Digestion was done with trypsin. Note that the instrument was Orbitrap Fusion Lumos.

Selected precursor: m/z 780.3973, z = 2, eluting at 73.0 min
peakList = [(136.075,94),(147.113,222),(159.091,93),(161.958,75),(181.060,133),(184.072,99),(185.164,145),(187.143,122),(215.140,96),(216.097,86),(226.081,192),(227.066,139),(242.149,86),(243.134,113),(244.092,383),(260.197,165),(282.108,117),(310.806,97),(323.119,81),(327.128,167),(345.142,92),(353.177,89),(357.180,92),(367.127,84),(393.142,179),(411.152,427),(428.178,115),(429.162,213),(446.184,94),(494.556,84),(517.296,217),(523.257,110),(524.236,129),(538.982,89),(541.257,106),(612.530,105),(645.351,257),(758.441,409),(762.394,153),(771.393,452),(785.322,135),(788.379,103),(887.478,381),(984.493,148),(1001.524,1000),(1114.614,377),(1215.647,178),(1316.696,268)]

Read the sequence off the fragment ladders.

For the precursor at m/z 780.3973 in charge state 2+, the neutral mass is 1558.780 Da.

Beginning at water plus a proton (19.018), read the y ions from the C-terminus:
y1 147.113: +128.095 = K
y2 260.197: +113.084 = L/I
y4 517.296: +257.099 = a gap that could be A + W, or C(+57.02) + P, or E + Q
y5 645.351: +128.055 = Q
y6 758.441: +113.090 = L/I
y7 887.478: +129.037 = E
y8 1001.524: +114.046 = N
y9 1114.614: +113.090 = L/I
y10 1215.647: +101.033 = T
y11 1316.696: +101.049 = T
Gap from the last y ion to MH+: 243.09 = a gap that could be D + Q, or E + N, or G + W

b series read N-terminus first; origin at a proton (1.007):
b2 244.092: +243.085 = a gap that could be D + Q, or E + N, or G + W
b3 345.142: +101.050 = T
b4 446.184: +101.042 = T

Partial sequence: [243.085]TTLNELQ[257.099]LK. Read L as L or I.

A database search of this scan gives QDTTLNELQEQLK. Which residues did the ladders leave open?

243.085 Da is QD, whose residues add up to 243.086.
257.099 Da is EQ, whose residues add up to 257.101.
Calculated mass 1558.784 Da; observed 1558.780 Da.

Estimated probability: 99%
Peak identities:
* 147.113 = y1
* 187.143 = TL-CO internal
* 215.140 = TL internal
* 216.097 = a2
* 226.081 = b2-H2O
* 227.066 = b2-NH3
* 242.149 = LQ internal
* 243.134 = EL internal
* 244.092 = b2
* 260.197 = y2
* 327.128 = b3-H2O
* 345.142 = b3
* 428.178 = b4-H2O
* 429.162 = b4-NH3
* 446.184 = b4
* 517.296 = y4
* 541.257 = b5-H2O
* 645.351 = y5
* 758.441 = y6
* 771.393 = p-H2O++
* 785.322 = b7-NH3
* 887.478 = y7
* 984.493 = y8-NH3
* 1001.524 = y8
* 1114.614 = y9
* 1215.647 = y10
* 1316.696 = y11